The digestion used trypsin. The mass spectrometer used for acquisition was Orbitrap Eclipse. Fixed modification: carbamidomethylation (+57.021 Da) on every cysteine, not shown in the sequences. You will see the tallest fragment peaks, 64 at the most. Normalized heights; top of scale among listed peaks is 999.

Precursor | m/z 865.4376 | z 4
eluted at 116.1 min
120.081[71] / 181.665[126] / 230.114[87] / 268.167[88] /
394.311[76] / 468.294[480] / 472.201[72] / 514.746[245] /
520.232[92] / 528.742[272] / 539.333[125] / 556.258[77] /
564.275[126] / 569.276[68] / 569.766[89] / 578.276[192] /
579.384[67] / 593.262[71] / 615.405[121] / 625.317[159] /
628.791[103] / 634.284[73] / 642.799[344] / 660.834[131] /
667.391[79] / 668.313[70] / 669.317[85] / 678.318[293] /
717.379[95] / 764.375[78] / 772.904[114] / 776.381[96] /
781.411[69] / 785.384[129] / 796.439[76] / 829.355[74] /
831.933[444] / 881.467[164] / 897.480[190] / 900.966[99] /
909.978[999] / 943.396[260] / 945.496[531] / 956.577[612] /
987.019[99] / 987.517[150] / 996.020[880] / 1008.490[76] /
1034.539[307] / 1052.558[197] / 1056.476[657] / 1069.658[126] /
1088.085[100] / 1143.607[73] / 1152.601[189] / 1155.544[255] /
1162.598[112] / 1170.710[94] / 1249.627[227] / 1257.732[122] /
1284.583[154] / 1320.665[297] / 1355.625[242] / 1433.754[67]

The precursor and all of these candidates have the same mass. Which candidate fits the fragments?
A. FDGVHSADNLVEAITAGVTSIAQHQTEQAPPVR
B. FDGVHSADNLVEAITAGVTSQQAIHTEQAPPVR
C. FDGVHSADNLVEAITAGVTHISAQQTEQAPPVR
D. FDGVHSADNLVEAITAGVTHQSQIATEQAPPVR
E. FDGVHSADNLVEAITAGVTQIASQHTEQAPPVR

E, which is FDGVHSADNLVEAITAGVTQIASQHTEQAPPVR. Tally of matched b and y ions: 28 for A, 28 for B, 27 for C, 27 for D and 35 for E.

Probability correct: 99%
Matched peaks: 909.978 [y(17)++]; 996.020 [y(19)++]; 1056.476 [b(10)]; 945.496 [y(18)++]; 468.294 [y(4)]; 831.933 [y(15)++]; 642.799 [b(12)++]; 1034.539 [y(9)]; 1320.665 [y(12)]; 678.318 [b(13)++]; 528.742 [b(10)++]; 943.396 [b(9)]; 1155.544 [b(11)]; 1355.625 [b(13)]; 1249.627 [y(11)]; 1052.558 [y(20)++]; 578.276 [b(11)++]; 897.480 [y(8)]; 1152.601 [y(22)++]; 881.467 [y(16)++]; 625.317 [y(11)++]; 1284.583 [b(12)]; 987.517 [y(19)-NH3++]; 660.834 [y(12)++]; 785.384 [b(15)++]; 539.333 [y(5)]; 772.904 [y(14)-NH3++]; 1162.598 [y(10)]; 1088.085 [y(21)++]; 987.019 [y(19)-H2O++]; 900.966 [y(17)-H2O++]; 776.381 [b(15)-H2O++]; 717.379 [y(13)++]; 520.232 [b(10)-NH3++]; 569.766 [b(11)-NH3++]; 230.114 [internal-TQ]; 669.317 [b(13)-H2O++]; 667.391 [y(6)]; 556.258 [b(5)]; 796.439 [y(7)]; 829.355 [b(8)]; 634.284 [b(12)-NH3++]; 1143.607 [y(22)-H2O++]; 472.201 [b(9)++]; 120.081 [F immonium]; 781.411 [y(14)++]; 569.276 [b(11)-H2O++]; 1433.754 [y(13)]